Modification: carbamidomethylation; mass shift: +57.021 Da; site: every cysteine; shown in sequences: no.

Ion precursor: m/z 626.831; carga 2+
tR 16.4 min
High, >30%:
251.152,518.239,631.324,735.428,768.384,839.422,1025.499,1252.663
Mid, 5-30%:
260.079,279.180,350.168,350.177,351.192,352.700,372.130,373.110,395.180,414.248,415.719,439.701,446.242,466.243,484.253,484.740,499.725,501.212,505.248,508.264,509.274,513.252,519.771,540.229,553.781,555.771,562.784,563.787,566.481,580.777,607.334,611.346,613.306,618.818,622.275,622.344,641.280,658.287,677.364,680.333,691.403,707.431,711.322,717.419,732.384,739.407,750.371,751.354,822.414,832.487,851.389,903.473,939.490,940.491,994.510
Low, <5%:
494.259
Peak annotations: 518.239 y_4, 631.324 y_5 +L, 768.384 y_6 +H, 839.422 y_7 +A, 1025.499 y_8 +W, 513.252 y_8²⁺, 562.784 y_9²⁺ +V, 414.248 b_3 +KVW, 622.344 b_5 +AH, 735.428 b_6 +L, 832.487 b_7 +P, 553.781 b_9²⁺ +NC, 501.212 y_4-NH3, 751.354 y_6-NH3, 717.419 b_6-H2O, 707.431 a_6, 1252.663 precursor, 251.152 internal-HL, 395.180 internal-WAH, 508.264 internal-WAHL
Candidate: KVWAHLPNCK (confidence 0.99)
Chemical formula: C57H89N17O13S | Cleavages seen: 8 of 9 | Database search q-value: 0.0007 | Protein: Hemopexin (hpxb, A0A6P6JKY0) | Residues: 194-203 | Measured neutral mass: 1251.647 Da

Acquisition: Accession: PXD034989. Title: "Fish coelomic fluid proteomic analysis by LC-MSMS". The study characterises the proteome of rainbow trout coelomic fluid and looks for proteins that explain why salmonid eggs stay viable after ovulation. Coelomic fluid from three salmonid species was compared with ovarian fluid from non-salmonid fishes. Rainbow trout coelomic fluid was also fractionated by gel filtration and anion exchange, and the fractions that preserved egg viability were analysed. Peptides were generated by digestion with trypsin. The spectra were recorded on timsTOF Pro.